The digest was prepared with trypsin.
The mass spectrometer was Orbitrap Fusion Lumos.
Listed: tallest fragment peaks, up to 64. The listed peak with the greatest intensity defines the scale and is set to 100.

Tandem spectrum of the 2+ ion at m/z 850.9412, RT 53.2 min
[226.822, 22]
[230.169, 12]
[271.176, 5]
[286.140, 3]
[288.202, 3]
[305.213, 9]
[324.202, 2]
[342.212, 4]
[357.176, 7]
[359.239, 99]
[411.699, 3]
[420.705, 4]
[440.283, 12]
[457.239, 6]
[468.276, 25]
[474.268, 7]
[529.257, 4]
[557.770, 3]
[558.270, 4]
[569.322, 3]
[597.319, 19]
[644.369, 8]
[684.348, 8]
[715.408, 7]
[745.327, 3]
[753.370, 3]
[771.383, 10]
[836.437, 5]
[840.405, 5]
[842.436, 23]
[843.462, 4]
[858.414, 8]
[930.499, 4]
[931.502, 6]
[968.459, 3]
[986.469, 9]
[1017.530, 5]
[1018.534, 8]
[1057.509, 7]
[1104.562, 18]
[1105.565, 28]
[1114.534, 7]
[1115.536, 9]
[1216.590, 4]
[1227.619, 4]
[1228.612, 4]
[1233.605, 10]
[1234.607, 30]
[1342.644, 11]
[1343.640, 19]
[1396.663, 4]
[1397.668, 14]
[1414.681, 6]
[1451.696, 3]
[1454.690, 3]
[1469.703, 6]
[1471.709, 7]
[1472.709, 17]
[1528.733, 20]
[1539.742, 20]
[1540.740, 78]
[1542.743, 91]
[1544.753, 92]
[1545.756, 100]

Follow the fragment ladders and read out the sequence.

The neutral mass is 1699.868 Da for the 2+ precursor at m/z 850.9412.

y series, reading in from the C-terminus, initial value water plus a proton (19.018):
y2 288.202: +269.184 = a gap consistent with L/I + R
y3 359.239: +71.037 = A
y4 474.268: +115.029 = D
y6 644.369: +170.101 = a gap consistent with A + V, or G + L/I
y7 715.408: +71.039 = A
y8 843.462: +128.054 = Q
y9 930.499: +87.037 = S
y10 1017.530: +87.031 = S
y11 1104.562: +87.032 = S
y12 1233.605: +129.043 = E
Subtract the last y ion from the whole peptide (MH+): 467.27 = Y with the terminal +304.21

Reading the b ions from the N-terminus, with a proton (1.007) as the start:
b1 468.276: +467.269 = Y with the terminal +304.21
b2 597.319: +129.043 = E
b3 684.348: +87.029 = S
b4 771.383: +87.035 = S
b5 858.414: +87.031 = S
b6 986.469: +128.055 = Q
b7 1057.509: +71.040 = A
b8 1114.534: +57.025 = G
b9 1227.619: +113.085 = L/I
b10 1342.644: +115.025 = D
Mass difference, last b ion to MH+ minus H2O: 340.22 = a stretch of undetermined residues

That gives [+304.2071]-YESSSQAGLDA<269.184>; these steps do not settle the rest. L is written for L/I.

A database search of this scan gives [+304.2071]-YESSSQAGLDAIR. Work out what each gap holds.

IR accounts for the 269.184 gap (calc. 269.185).
Calculated mass 1699.870 Da; observed 1699.868 Da.

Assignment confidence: 99%
Ions assigned: 271.176 y2-NH3; 286.140 int GLD; 288.202 y2; 305.213 intact tag; 342.212 y3-NH3; 357.176 int AGLD; 359.239 y3; 440.283 a1; 457.239 y4-NH3; 468.276 b1; 474.268 y4; 569.322 a2; 597.319 b2; 644.369 y6; 684.348 b3; 715.408 y7; 753.370 b4-H2O; 771.383 b4; 840.405 b5-H2O; 843.462 y8; 858.414 b5; 930.499 y9; 968.459 b6-H2O; 986.469 b6; 1017.530 y10; 1057.509 b7; 1104.562 y11; 1114.534 b8; 1115.536 b8 iso1; 1227.619 b9; 1228.612 b9 iso1; 1233.605 y12; 1342.644 b10; 1396.663 b11-NH3